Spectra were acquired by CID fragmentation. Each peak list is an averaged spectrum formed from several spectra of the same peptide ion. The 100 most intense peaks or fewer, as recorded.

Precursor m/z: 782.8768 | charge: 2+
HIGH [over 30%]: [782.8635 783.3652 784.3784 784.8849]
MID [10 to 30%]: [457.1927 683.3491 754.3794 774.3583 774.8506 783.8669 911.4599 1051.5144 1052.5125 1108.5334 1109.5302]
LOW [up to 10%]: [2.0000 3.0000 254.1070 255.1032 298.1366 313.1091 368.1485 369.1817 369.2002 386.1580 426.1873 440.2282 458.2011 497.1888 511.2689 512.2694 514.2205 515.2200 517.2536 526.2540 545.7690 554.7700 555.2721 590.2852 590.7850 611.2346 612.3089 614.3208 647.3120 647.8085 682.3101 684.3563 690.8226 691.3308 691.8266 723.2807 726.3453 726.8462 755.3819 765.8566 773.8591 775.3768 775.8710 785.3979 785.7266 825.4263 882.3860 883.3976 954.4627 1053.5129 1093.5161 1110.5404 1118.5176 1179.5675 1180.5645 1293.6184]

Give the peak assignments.
369.2002 → y3
440.2282 → y4
511.2689 → y5
612.3089 → y6
683.3491 → y7
754.3794 → y8
825.4263 → y9
954.4627 → y10
1051.5144 → y11
526.2540 → y11++
1108.5334 → y12
554.7700 → y12++
1179.5675 → y13
590.2852 → y13++
1293.6184 → y14
647.3120 → y14++
690.8226 → y15++
726.3453 → y16++
386.1580 → b4
457.1927 → b5
514.2205 → b6
882.3860 → b10
369.1817 → y8-NH3++
517.2536 → y11-H2O++
545.7690 → y12-H2O++
682.3101 → y15-NH3++
254.1070 → b3-H2O
368.1485 → b4-H2O
497.1888 → b6-NH3
723.2807 → b8-NH3
773.8591 → prec-H2O++
774.3583 → prec-NH3++
782.8635 → prec++
298.1366 → int PEA
458.2011 → b5 isotope
512.2694 → y5 isotope
555.2721 → y12++ isotope
590.7850 → y13++ isotope
684.3563 → y7 isotope
726.8462 → y16++ isotope
755.3819 → y8 isotope
774.8506 → prec-NH3++ isotope
783.3652 → prec++ isotope
783.8669 → prec++ 2nd isotope
1052.5125 → y11 isotope
1053.5129 → y11 2nd isotope
1109.5302 → y12 isotope
1110.5404 → y12 2nd isotope

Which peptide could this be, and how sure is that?
[Acetyl]-AASNAGPEAAATAAGHR [very high, 99%]

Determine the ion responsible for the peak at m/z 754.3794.
What appears at m/z 754.3794 is y8, namely the last 8 residues (AATAAGHR), charge 1+.

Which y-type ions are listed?
y3, y4, y5, y6, y7, y8, y9, y10, y11, y12, y13, y14, y15 and y16.

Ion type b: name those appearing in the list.
b4, b5, b6 and b10.